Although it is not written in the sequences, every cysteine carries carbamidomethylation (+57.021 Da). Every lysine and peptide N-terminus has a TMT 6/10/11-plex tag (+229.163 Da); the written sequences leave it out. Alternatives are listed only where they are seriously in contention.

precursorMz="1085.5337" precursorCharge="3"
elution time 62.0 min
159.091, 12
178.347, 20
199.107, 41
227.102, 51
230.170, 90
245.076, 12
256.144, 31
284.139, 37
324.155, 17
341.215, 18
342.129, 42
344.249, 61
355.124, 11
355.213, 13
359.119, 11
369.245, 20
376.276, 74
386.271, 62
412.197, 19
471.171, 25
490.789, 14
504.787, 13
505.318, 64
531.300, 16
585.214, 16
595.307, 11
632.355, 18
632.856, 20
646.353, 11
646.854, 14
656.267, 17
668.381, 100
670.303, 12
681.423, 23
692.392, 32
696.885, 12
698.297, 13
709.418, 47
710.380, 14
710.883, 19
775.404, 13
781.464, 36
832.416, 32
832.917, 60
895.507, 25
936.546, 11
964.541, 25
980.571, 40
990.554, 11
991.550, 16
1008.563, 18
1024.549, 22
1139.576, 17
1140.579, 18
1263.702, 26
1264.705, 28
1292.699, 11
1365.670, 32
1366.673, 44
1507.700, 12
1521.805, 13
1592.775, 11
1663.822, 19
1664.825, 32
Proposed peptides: {"RPPEPTTPWQEDPEPEDENLYEK": 0.99}
Formula: C139[13C]8H218N32[15N]2O49 | Calculated monoisotopic mass: 3253.5821 Da | Matched intensity: 67% | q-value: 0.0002 | Taxon: Homo sapiens | Measured neutral mass: 3253.579 Da | Residues whose order the peaks leave open: P2-E4, P5-T7, P8-W9, E11-D12, P13-E14, P15-E16
Peak assignments: y(1) +K = 376.276 | y(2) +E = 505.318 | y(3) +Y = 668.381 | y(4) +L = 781.464 | y(5) +N = 895.507 | y(6) +E = 1024.549 | y(7) +D = 1139.576 | y(9) +PE = 1365.670 | b(1) +R = 386.271 | b(4) +PPE = 709.418 | b(4)++ = 355.213 | b(7) +PTT = 1008.563 | b(7)++ = 504.787 | b(9)++ +PW = 646.353 | b(10)++ +Q = 710.380 | b(12) +ED = 1663.822 | b(12)++ = 832.416 | b(4)-NH3 = 692.392 | b(7)-H2O = 990.554 | a(4) = 681.423 | a(7) = 980.571 | int. PPE = 324.155 | int. EDP = 342.129 | int. DEN = 359.119 | int. PWQ = 412.197 | int. EDPE = 471.171 | int. PEDEN = 585.214 | int. PWQED = 656.267 | int. PEDENL = 698.297 | imm(W) = 159.091 | tag ion = 230.170 | b(9)++ iso1 = 646.854 | b(10)++ iso1 = 710.883 | b(12)++ iso1 = 832.917 | y(7) iso1 = 1140.579 | y(9) iso1 = 1366.673 | b(12) iso1 = 1664.825

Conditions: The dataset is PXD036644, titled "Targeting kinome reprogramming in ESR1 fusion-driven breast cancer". The study covers Homo sapiens and Mus musculus. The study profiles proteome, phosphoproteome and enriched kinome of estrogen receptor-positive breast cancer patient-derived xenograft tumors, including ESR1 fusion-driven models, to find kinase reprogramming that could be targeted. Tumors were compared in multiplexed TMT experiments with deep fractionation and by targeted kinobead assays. Sample details: material: patient-derived xenograft tumor; clinical group: ER-positive breast cancer; fraction: 05. The peptides result from digestion with trypsin. Data were collected with HCD fragmentation on LTQ Orbitrap.